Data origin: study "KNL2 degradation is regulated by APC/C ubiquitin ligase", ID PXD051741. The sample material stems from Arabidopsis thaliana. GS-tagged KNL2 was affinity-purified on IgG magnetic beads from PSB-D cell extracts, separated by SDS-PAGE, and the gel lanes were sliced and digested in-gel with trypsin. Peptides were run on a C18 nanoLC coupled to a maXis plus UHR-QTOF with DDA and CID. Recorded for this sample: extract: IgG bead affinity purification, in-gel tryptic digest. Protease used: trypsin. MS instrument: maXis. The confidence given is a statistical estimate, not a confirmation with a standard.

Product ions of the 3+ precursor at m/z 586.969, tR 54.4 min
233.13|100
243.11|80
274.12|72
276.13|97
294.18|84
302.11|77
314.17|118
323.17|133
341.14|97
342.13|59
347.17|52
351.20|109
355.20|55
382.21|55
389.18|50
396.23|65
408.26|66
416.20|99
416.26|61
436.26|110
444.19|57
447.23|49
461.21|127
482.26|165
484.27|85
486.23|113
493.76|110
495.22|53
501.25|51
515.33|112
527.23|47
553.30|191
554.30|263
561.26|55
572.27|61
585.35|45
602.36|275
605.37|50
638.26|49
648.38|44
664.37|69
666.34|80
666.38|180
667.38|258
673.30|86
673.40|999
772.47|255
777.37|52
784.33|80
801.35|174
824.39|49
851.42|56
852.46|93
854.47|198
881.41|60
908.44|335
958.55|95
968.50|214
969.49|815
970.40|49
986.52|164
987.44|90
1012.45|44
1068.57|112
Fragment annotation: y3 at 416.26, y4 at 515.33, y5 at 602.36, y6 at 673.40, y7 at 772.47, y8 at 958.55, b2 at 276.13, b3 at 347.17, b4 at 461.21, b6 at 673.30, b7 at 801.35, b8 at 987.44, b4-NH3 at 444.19, b7-NH3 at 784.33, b8-NH3 at 970.40, int(PDQ) at 341.14
Call: FQANPDQWVASVQLR, very strong
Molecular formula: C79H119N23O23
Matched intensity: 33%
Cleavages seen: 10 of 14
Observed mass: 1757.885 Da
Stretches of unproven order: F1-Q2, P5-D6, Q13-R15